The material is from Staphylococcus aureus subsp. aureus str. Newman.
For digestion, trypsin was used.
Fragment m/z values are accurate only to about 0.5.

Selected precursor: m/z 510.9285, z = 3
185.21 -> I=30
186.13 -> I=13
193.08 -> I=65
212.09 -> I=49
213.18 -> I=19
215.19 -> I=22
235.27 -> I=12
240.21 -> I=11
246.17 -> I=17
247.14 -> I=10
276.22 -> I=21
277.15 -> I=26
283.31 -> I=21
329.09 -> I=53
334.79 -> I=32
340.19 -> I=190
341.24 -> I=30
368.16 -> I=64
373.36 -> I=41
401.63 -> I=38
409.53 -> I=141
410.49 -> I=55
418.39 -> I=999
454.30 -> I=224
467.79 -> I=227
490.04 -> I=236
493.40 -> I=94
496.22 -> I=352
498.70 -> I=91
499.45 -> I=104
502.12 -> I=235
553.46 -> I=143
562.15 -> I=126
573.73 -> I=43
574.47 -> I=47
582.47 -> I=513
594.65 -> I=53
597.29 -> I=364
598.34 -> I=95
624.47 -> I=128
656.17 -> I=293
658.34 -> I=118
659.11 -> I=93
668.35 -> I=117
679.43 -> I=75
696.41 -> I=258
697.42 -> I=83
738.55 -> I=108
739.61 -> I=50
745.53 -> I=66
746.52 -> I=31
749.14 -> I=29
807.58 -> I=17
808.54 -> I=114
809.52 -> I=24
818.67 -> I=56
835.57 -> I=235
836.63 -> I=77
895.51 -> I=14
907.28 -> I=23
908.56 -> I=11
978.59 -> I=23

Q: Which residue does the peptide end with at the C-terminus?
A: It is lysine (K).

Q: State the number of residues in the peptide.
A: 13 residues long.

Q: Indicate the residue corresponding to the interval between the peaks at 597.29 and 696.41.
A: Here the gap is 99.12, a match for valine (V) with its residue mass of 99.07.

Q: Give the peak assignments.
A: 418.39 is y8++, 582.47 is y11++, 597.29 is b4, 656.17 is y12++, 696.41 is b5, 490.04 is b8++, 835.57 is y8, 467.79 is y9++, 340.19 is a2, 553.46 is y5, 624.47 is y6, 668.35 is a5, 738.55 is y7, 598.34 is b4 13C, 697.42 is b5 13C, 836.63 is y8 13C, 679.43 is b5-NH3, 193.08 is a1, 368.16 is b2, 739.61 is y7 13C, 978.59 is b8

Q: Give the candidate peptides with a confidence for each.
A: {"[Carbamidomethyl]-YFNDVPNAVAHVK": 0.90}

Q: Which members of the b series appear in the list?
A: b2, b4, b5 and b8.

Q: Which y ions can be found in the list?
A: y5, y6, y7, y8, y9, y11 and y12.

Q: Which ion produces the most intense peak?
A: m/z 418.39: y8++, the last 8 residues (PNAVAHVK), charge 2+.

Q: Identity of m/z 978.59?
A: The signal at m/z 978.59 is annotated b8: the first 8 residues (YFNDVPNA), charge 1+.